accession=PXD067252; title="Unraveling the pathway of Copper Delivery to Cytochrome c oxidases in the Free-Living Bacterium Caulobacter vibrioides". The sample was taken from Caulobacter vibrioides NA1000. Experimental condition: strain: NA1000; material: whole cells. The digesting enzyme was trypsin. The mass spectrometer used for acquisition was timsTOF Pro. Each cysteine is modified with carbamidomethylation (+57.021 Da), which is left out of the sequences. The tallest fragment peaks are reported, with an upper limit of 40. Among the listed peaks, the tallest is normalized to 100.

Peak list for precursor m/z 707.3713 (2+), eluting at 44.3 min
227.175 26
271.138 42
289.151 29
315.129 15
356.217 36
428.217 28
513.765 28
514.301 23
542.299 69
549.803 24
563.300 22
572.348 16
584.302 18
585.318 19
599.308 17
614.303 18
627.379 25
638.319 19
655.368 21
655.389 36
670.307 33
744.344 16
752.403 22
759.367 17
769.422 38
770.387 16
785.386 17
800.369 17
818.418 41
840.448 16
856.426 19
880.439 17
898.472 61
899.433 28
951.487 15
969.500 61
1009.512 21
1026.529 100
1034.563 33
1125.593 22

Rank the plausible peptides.
ILEWLNEAGVQAA, 99%

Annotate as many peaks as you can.
227.175: b2, 289.151: y3, 315.129: int. NEA, 356.217: b3, 428.217: y5-17, 514.301: a4, 542.299: b4, 655.389: b5, 752.403: b6-17, 759.367: y8, 769.422: b6, 880.439: b7-18, 898.472: b7, 951.487: b8-18, 969.500: b8, 1009.512: b9-17, 1026.529: b9, 1125.593: b10

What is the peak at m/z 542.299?
The annotation at m/z 542.299 is b4, which stands for the first 4 residues (ILEW), charge 1+.

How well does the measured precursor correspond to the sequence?
From the calculated m/z, 707.3723, an error of -1.4 ppm follows.

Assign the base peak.
m/z 1026.529 is labelled b9, which refers to the first 9 residues (ILEWLNEAG), charge 1+.

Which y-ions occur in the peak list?
y3 and y8.